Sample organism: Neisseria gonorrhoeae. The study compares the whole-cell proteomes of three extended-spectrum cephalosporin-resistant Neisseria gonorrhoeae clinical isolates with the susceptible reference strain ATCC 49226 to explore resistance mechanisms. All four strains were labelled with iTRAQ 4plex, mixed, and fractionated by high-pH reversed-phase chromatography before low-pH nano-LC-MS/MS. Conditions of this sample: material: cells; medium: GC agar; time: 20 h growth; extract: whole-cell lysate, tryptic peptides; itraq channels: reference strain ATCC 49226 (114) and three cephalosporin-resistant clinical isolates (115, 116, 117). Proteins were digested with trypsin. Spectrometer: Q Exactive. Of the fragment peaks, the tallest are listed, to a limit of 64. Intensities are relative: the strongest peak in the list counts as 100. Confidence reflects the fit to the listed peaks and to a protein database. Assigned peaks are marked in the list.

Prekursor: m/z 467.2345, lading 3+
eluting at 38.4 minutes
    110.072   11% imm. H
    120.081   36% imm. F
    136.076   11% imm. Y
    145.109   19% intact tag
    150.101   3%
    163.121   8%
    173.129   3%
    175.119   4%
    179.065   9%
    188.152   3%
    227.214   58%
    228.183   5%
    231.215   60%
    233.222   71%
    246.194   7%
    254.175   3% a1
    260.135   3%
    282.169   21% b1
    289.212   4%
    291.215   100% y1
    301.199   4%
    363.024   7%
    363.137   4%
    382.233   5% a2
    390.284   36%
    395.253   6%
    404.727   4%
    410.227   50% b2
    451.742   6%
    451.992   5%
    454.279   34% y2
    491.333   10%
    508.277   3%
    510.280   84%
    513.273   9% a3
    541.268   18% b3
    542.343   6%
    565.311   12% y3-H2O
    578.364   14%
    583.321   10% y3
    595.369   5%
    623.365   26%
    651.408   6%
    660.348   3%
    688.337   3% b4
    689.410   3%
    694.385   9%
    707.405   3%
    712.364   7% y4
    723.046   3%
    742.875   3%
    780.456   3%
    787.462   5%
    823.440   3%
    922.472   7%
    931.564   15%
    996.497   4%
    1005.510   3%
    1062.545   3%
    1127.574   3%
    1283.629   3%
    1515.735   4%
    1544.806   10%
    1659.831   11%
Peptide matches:
1. [iTRAQ4plex]-HQMFEEYK[iTRAQ4plex]: very strong
Modifications: an iTRAQ 4-plex tag on the N-terminus and an iTRAQ 4-plex tag on K8; Theoretical neutral mass: 1398.6846 Da; Precursor error: -2.1 ppm; Backbone bonds with an ion: 7 of 7; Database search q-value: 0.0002; Precursor neutral mass: 1398.682 Da
Another precursor seems to contribute: [iTRAQ4plex]-HLDLAESTVK[iTRAQ4plex], charge 3, m/z 467.60; its peaks: y2 390.284, b2 395.253, y3 491.333, b3 510.280, y4 578.364, b4 623.365, y5 707.405, b6 823.440